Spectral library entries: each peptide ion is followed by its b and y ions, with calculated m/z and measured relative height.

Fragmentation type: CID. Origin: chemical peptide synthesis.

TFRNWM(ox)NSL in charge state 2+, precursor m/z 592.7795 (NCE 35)
219.1339 6 y(2)
249.1234 1 b(2)
260.1373 2 b(4)^2
333.1768 6 y(3)
405.2245 9 b(3)
426.6947 2 b(6)^2
480.2122 11 y(4)
483.7162 6 b(7)^2
519.2674 46 b(4)
527.2322 100 b(8)^2
666.2916 10 y(5)
705.3467 16 b(5)
780.3345 4 y(6)
852.3821 24 b(6)
966.4250 11 b(7)
1053.4570 5 b(8)

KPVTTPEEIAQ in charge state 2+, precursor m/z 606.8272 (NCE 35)
218.1135 22 y(2)
226.1550 1 b(2)
325.2234 4 b(3)
331.1976 5 y(3)
426.2711 8 b(4)
441.7320 2 b(8)^2
460.2402 2 y(4)
498.2740 11 b(9)^2
527.3188 28 b(5)
533.7926 24 b(10)^2
589.2828 6 y(5)
686.3356 29 y(6)
753.4141 5 b(7)
787.3832 8 y(7)
882.4567 20 b(8)
888.4309 7 y(8)
987.4993 2 y(9)
995.5408 80 b(9)
1066.5779 100 b(10)

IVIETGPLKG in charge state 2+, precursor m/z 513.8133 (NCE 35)
204.1343 5 y(2)
213.1598 33 b(2)
326.2438 7 b(3)
351.1951 3 y(7)^2
407.7371 15 y(8)^2
414.2711 7 y(4)
455.2864 9 b(4)
457.2713 3 y(9)^2
471.2926 15 y(5)
476.2973 10 b(9)^2
556.3341 7 b(5)
572.3402 16 y(6)
613.3555 5 b(6)
701.3828 20 y(7)
814.4669 100 y(8)
823.4924 16 b(8)
913.5353 3 y(9)

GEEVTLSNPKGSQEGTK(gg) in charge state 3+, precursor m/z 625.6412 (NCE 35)
187.0713 8 b(2)
261.1557 4 y(1)
316.1139 13 b(3)
362.2034 1 y(2)
415.1823 16 b(4)
419.2249 3 y(3)
516.2300 9 b(5)
523.2673 25 y(9)^2
528.2720 1 b(10)^2
548.2675 2 y(4)
580.2888 40 y(10)^2
680.3468 51 y(12)^2
716.3461 8 b(7)
728.8494 1 b(14)^2
730.8706 100 y(13)^2
780.4048 43 y(14)^2
807.8839 2 b(16)^2
820.3795 5 y(7)
830.3890 1 b(8)
844.9261 65 y(15)^2
1045.5272 2 y(9)

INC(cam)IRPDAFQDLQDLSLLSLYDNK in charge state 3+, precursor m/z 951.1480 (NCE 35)
370.1847 2 y(6)^2
376.1827 9 y(3)
377.7051 3 b(6)^2
388.1649 3 b(3)
426.7267 2 y(7)^2
435.2185 2 b(7)^2
470.7371 3 b(8)^2
539.2460 34 y(4)
544.2713 12 b(9)^2
608.3006 5 b(10)^2
640.8403 3 y(11)^2
652.3301 27 y(5)
657.3501 15 b(5)
665.8141 14 b(11)^2
704.8696 6 y(12)^2
722.3561 17 b(12)^2
739.3621 81 y(6)
754.4028 6 b(6)
761.4116 5 y(13)^2
786.3854 38 b(13)^2
818.9250 6 y(14)^2
843.8989 38 b(14)^2
852.4462 64 y(7)
869.4298 10 b(7)
882.9543 26 y(15)^2
900.4409 100 b(15)^2
940.4669 15 b(8)
943.9569 2 b(16)^2
956.4885 2 y(16)^2
965.5302 17 y(8)
992.0071 13 y(17)^2
1000.4990 58 b(17)^2
1049.5206 24 y(18)^2
1052.5623 70 y(9)
1057.0410 56 b(18)^2
1087.5353 7 b(9)
1098.0470 8 y(19)^2
1100.5570 15 b(19)^2
1157.0990 41 b(20)^2
1165.6464 16 y(10)
1176.0975 6 y(20)^2
1215.5939 5 b(10)
1232.6395 8 y(21)^2
1238.6306 28 b(21)^2
1280.6732 19 y(11)
1296.1442 19 b(22)^2
1312.6549 9 y(22)^2
1330.6208 1 b(11)
1353.1656 9 b(23)^2
1408.7318 3 y(12)
1443.7050 3 b(12)
1571.7634 3 b(13)
1636.8429 1 y(14)
1686.7904 2 b(14)

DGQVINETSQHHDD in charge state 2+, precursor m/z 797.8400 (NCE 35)
301.1143 21 b(3)
386.1306 8 y(3)
400.1827 27 b(4)
484.6888 4 y(8)^2
513.2667 11 b(5)
523.1896 14 y(4)
541.7103 3 y(9)^2
598.2523 20 y(10)^2
605.2784 3 b(11)^2
627.3097 5 b(6)
647.7866 32 y(11)^2
651.2481 14 y(5)
673.8078 18 b(12)^2
711.8159 10 y(12)^2
731.3213 37 b(13)^2
738.2802 42 y(6)
740.3266 89 y(13)^2
756.3522 16 b(7)
839.3278 45 y(7)
857.4000 8 b(8)
944.4319 3 b(9)
968.3704 24 y(8)
1072.4906 3 b(10)
1082.4133 100 y(9)
1195.4974 64 y(10)
1209.5494 7 b(11)
1294.5658 12 y(11)